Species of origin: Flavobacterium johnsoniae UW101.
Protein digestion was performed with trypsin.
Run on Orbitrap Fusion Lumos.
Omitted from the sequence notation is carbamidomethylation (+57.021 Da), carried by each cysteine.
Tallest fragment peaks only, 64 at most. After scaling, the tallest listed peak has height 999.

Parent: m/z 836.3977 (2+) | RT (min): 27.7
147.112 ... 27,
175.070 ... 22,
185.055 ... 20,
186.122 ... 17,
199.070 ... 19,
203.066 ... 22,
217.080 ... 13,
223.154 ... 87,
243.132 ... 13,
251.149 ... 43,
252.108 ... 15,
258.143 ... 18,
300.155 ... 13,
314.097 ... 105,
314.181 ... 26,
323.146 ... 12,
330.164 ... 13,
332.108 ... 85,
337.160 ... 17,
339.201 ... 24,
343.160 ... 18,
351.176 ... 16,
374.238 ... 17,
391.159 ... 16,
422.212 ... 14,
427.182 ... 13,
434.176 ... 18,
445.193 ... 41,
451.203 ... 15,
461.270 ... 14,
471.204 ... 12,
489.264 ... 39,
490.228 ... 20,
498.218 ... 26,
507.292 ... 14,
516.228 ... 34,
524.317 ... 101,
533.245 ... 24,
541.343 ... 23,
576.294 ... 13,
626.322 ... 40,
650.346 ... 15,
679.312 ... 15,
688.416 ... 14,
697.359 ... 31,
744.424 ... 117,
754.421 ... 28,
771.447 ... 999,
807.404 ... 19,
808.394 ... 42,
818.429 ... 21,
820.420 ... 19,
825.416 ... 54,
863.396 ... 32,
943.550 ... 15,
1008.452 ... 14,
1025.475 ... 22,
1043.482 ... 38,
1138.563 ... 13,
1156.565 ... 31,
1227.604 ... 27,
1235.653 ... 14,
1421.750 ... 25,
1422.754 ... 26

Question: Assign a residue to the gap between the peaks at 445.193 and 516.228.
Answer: Taking the difference yields 71.035, in agreement with alanine (A), residue mass 71.037.

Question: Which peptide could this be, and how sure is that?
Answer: DSELALW(diox)QAHNVEK
Chance of being right: 90%

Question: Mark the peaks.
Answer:
| m/z | ion |
|---|---|
| 314.097 | b3-H2O |
| 332.108 | b3 |
| 825.416 | y7 |
| 808.394 | y7-NH3 |
| 445.193 | b4 |
| 626.322 | y5 |
| 489.264 | y4 |
| 1043.482 | y8 |
| 516.228 | b5 |
| 697.359 | y6 |
| 1156.565 | y9 |
| 147.112 | y1 |
| 1227.604 | y10 |
| 498.218 | b5-H2O |
| 175.070 | a2 |
| 1025.475 | y8-H2O |
| 203.066 | b2 |
| 185.055 | b2-H2O |
| 807.404 | y7-H2O |
| 258.143 | y2-H2O |
| 343.160 | internal NVE |
| 337.160 | internal QAH |
| 351.176 | internal HNV |
| 451.203 | internal QAHN |
| 422.212 | internal AHNV |
| 330.164 | internal SEL |
| 427.182 | b4-H2O |
| 1138.563 | y9-H2O |
| 323.146 | internal AHN |

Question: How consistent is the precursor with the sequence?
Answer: Against the calculated m/z of 836.4023, the error is -5.5 ppm.

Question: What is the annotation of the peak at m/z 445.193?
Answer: m/z 445.193 is labelled b4, which refers to the first 4 residues (DSEL), charge 1+.